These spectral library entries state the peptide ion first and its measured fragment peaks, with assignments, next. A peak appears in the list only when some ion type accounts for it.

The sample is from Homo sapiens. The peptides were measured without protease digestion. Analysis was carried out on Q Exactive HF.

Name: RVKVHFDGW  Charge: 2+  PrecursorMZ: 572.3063
84.08	60	imm K-NH3
110.07	100	imm H
120.08	48	imm F
159.09	26	imm W
205.10	37	y1
233.17	11	b4-H2O²⁺
262.12	24	y2
384.27	12	b3
524.22	12	y4
620.40	20	b5
939.51	14	b8
Certainty: 99%

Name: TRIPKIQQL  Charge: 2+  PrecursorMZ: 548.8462
84.04	14	imm Q-NH3
84.08	39	imm K-NH3
86.10	100	imm L/I
101.07	19	imm Q
241.13	11	b2-NH3
242.15	19	y2-H2O
243.13	23	y2-NH3
260.16	13	y2
371.24	18	b3
596.39	27	b5
681.48	10	a6
691.46	12	b6-H2O
709.48	18	b6
837.53	30	b7
Certainty: 99%